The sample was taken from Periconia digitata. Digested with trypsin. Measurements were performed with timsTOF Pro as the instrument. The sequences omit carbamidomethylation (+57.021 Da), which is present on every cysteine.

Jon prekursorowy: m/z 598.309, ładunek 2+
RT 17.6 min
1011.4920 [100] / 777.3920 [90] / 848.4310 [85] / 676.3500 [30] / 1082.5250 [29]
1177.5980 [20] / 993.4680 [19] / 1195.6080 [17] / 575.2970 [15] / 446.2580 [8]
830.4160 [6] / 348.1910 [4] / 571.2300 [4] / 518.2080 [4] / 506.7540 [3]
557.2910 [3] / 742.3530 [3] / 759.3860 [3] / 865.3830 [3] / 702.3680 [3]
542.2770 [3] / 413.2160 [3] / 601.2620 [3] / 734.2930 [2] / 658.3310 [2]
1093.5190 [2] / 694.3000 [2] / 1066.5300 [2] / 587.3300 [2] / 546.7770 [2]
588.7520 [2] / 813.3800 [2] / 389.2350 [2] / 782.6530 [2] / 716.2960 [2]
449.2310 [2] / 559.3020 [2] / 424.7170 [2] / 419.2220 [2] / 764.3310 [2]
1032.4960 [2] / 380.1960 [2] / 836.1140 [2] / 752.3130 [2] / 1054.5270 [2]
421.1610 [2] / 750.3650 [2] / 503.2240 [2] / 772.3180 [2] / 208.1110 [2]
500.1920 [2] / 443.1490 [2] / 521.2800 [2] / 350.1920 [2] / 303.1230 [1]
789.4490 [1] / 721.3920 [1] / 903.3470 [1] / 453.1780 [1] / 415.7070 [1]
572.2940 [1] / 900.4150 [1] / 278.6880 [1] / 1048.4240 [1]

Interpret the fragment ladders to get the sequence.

Neutral mass 1194.603 Da (precursor m/z 598.309, 2+).

The y-ion series, read from the C-terminus, with a start of 19.018 (water plus a proton):
y ion 389.2350: +370.2172 = residues not identified by this step
y ion 446.2580: +57.0230 = G
y ion 575.2970: +129.0390 = E
y ion 676.3500: +101.0530 = T
y ion 777.3920: +101.0420 = T
y ion 848.4310: +71.0390 = A
y ion 1011.4920: +163.0610 = Y
y ion 1082.5250: +71.0330 = A
The whole peptide (MH+) lies 113.09 above the last y ion, matching L/I

b ladder, starting at 1.007 for a proton, read from the N-terminus:
b ion 348.1910: +347.1837 = residues not identified by this step
b ion 419.2220: +71.0310 = A
b ion 750.3650: +331.1430 = residues not identified by this step

Combined: LAYATTEG[370.2172 Da]. These steps give only the mass of each gap. L stands for leucine or isoleucine, which have the same mass.

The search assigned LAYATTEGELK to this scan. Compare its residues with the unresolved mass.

ELK accounts for the 370.2172 gap (calc. 370.222).
Calculated mass 1194.613 Da; observed 1194.603 Da.

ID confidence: secure
Labelled peaks: b_3 = 348.1910 | y_7-18^2 = 380.1960 | y_3 = 389.2350 | y_8-18^2 = 415.7070 | b_4 = 419.2220 | y_8^2 = 424.7170 | y_4 = 446.2580 | y_5-18 = 557.2910 | y_5 = 575.2970 | y_6-18 = 658.3310 | y_6 = 676.3500 | b_7 = 750.3650 | y_7-18 = 759.3860 | y_7 = 777.3920 | y_8-18 = 830.4160 | y_8 = 848.4310 | y_9-18 = 993.4680 | y_9 = 1011.4920 | y_10 = 1082.5250 | precursor = 1195.6080